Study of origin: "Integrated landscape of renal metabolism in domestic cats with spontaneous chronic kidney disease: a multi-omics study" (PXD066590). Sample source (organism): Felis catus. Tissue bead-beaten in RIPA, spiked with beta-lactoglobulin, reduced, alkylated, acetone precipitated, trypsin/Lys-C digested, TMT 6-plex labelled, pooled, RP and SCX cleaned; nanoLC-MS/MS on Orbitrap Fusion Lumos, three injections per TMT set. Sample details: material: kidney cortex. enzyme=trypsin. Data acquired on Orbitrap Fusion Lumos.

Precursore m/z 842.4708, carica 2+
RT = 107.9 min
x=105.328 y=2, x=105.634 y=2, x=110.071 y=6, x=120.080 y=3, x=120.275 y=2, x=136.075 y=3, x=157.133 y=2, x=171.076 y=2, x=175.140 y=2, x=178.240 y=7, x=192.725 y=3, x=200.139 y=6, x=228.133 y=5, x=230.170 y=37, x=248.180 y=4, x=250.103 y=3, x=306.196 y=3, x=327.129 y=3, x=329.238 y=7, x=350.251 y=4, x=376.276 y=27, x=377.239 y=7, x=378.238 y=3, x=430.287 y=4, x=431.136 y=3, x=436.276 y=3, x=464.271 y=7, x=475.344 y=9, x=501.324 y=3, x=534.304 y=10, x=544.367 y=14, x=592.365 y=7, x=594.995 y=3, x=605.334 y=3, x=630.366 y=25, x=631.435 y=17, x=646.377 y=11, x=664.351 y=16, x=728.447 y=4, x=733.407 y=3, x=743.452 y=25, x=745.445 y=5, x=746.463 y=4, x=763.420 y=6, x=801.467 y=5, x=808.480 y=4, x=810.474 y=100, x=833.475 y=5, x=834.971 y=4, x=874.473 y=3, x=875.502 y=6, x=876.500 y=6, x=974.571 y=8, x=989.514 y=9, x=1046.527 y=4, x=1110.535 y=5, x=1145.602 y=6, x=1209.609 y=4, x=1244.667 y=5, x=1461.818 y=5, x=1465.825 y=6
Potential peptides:
  (+229.16)-FSM(+15.99)VVEDGVVK(+229.16) (confident)
Formula: C70[13C]8H128N14[15N]2O22S
Monoisotopic mass: 1682.9319 Da
Backbone bonds with an ion: 9 of 10
Organism: Felis catus
Order not shown by the fragments: M3-V4
Annotation: [(120.080, "immonium F"), (230.170, "tag ion"), (376.276, "y(1)"), (377.239, "b(1)"), (436.276, "a(2)"), (464.271, "b(2)"), (475.344, "y(2)"), (631.435, "y(4)"), (646.377, "b(4)-CH4SO"), (728.447, "y(5)-H2O"), (745.445, "b(5)-CH4SO"), (746.463, "y(5)"), (810.474, "p-CH4SO^2"), (833.475, "p-H2O^2"), (875.502, "y(6)"), (876.500, "y(6) M+1"), (974.571, "y(7)"), (989.514, "b(7)-CH4SO"), (1110.535, "b(8)"), (1145.602, "b(9)-CH4SO"), (1209.609, "b(9)"), (1244.667, "b(10)-CH4SO")]